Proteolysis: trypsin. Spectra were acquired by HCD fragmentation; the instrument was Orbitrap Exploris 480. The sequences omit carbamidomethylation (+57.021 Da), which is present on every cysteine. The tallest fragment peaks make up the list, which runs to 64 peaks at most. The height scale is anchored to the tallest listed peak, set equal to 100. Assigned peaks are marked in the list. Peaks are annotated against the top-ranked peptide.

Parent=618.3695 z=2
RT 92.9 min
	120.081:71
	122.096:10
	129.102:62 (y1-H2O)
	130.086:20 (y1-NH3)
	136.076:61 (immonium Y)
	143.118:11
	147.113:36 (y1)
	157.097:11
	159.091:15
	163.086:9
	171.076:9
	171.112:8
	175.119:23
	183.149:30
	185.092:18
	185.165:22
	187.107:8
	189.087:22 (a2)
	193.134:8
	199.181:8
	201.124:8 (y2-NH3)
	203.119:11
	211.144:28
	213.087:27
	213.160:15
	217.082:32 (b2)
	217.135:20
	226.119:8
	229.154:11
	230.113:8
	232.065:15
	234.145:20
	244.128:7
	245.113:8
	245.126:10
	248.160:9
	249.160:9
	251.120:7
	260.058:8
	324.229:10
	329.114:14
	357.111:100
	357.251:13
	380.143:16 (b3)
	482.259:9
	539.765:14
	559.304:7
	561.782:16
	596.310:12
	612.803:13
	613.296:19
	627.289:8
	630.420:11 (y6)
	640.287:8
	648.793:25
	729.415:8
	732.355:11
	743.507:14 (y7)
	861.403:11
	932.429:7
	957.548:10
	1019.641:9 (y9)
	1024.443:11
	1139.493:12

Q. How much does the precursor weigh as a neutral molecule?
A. Multiplying (m/z − 1.00728) by 2 gives a neutral mass of 1234.724 Da.

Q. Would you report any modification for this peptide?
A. Modifications to report: none.

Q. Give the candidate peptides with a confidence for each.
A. {"SEYLLSVLLAK": 0.99}

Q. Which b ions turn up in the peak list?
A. b2 and b3.